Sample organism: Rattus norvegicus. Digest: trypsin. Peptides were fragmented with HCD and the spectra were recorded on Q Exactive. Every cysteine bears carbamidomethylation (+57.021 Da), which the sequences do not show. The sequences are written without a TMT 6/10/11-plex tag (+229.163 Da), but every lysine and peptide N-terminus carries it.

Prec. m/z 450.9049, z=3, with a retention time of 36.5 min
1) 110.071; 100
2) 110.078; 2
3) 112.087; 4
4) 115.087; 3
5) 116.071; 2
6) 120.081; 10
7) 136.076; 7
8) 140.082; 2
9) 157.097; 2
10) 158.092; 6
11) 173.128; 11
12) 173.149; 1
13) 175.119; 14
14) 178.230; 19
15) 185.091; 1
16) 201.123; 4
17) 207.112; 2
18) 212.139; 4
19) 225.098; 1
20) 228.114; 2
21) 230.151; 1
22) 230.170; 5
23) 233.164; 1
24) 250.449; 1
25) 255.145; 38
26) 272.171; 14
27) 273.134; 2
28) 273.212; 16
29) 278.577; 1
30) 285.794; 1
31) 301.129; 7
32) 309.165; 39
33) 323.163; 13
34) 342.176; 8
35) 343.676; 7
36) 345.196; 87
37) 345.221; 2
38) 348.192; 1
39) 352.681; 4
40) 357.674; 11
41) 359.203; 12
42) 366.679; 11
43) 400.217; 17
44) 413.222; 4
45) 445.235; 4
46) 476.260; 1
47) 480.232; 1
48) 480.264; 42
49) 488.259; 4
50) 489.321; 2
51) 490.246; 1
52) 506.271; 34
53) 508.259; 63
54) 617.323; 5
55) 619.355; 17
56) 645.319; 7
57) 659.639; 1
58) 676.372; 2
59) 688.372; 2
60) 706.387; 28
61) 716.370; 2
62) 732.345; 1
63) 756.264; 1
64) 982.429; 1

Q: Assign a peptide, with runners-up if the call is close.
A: DYHSLFSPR, confident

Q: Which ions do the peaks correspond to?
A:
110.071,H immonium
112.087,R-NH3 immonium
120.081,F immonium
136.076,Y immonium
157.097,internal SP-CO
158.092,y1-NH3
173.128,internal SL-CO
175.119,y1
185.091,internal SP
201.123,internal SL
225.098,internal HS
230.170,tag ion
255.145,y2-NH3
272.171,y2
273.134,internal YH-CO
301.129,internal YH
323.163,b3^2
342.176,y3-NH3
345.196,b1
348.192,internal SLF
357.674,b4-H2O^2
359.203,y3
366.679,b4^2
413.222,y7-H2O^2
480.264,a2
488.259,y4-H2O
490.246,b2-H2O
506.271,y4
508.259,b2
617.323,a3
619.355,y5
645.319,b3
688.372,y6-H2O
706.387,y6
732.345,b4

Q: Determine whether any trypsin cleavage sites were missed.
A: Count: 0.

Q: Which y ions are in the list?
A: y1, y2, y3, y4, y5 and y6.